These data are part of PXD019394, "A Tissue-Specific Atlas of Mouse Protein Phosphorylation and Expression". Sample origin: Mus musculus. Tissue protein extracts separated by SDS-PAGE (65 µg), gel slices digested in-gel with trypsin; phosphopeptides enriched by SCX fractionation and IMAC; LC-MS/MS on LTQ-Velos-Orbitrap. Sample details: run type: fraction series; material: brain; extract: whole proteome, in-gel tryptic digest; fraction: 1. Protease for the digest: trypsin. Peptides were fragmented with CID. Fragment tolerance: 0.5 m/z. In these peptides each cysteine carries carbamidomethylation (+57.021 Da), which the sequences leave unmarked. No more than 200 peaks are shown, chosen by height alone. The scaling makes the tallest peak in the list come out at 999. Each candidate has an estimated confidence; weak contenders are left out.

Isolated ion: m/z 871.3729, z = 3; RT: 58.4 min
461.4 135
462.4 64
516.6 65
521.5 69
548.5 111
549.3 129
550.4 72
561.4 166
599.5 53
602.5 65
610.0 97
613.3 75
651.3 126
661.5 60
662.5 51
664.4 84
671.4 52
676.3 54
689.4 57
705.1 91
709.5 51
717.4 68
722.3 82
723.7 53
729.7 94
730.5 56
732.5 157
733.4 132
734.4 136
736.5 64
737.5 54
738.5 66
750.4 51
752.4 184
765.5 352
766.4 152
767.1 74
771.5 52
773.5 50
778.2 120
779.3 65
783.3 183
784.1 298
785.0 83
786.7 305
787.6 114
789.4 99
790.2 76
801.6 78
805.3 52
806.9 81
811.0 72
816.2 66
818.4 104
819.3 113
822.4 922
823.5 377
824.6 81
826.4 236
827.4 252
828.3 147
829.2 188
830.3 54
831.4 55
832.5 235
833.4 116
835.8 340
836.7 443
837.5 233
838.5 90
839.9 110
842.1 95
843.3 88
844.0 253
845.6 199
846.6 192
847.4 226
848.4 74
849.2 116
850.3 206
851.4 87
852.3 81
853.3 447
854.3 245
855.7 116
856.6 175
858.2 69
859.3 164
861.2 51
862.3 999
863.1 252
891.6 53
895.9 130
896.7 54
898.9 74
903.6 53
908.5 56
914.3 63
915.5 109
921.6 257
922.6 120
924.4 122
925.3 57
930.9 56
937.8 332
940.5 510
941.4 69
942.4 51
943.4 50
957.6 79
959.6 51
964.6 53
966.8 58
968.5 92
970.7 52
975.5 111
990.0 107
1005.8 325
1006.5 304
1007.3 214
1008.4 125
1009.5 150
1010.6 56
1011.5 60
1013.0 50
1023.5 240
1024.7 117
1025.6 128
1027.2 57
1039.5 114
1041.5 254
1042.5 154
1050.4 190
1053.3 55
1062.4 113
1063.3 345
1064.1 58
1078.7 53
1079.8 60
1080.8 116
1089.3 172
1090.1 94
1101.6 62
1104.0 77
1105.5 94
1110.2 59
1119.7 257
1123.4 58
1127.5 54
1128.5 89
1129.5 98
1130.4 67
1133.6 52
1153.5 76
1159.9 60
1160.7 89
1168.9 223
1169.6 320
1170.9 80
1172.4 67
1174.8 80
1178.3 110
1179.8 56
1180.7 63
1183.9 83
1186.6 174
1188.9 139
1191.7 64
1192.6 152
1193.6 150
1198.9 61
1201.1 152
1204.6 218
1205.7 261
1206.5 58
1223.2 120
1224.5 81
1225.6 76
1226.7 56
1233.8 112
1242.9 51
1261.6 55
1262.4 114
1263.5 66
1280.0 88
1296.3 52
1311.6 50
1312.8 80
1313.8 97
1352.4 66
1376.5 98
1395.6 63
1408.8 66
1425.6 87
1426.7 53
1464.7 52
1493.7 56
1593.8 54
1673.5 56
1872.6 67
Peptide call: VCQEM[+15.9949]YLTYGDGEEVGGM[+15.9949]WVEK
Probability: 0.90
Modified residues: oxidation on M5 and oxidation on M18; Molecular formula: C112H166N26O40S3; Protein match: Cytoplasmic dynein 1 heavy chain 1 (Dync1h1, Q9JHU4); Observed mass: 2611.097 Da; Residues the ladder does not order: V1-M5, D11-E14, G17-M18, V20-E21
Fragment annotation: 822.4: y7, 940.5: b7, 836.7: y15^2, 823.5: y7+i, 765.5: y6, 786.7: y14^2, 1119.7: b19^2, 921.6: y8, 1041.5: b8, 827.4: b6, 1023.5: b8-18, 1204.6: b9, 1186.6: b9-18, 561.4: y4, 1042.5: b8+i, 766.4: y6+i, 828.3: b6+i, 895.9: b15^2, 924.4: b16^2, 922.6: y8+i, 1233.8: b21^2, 915.5: b16-18^2, 705.1: y13^2, 664.4: b5, 941.4: b7+i, 1408.8: y13, 1261.6: b10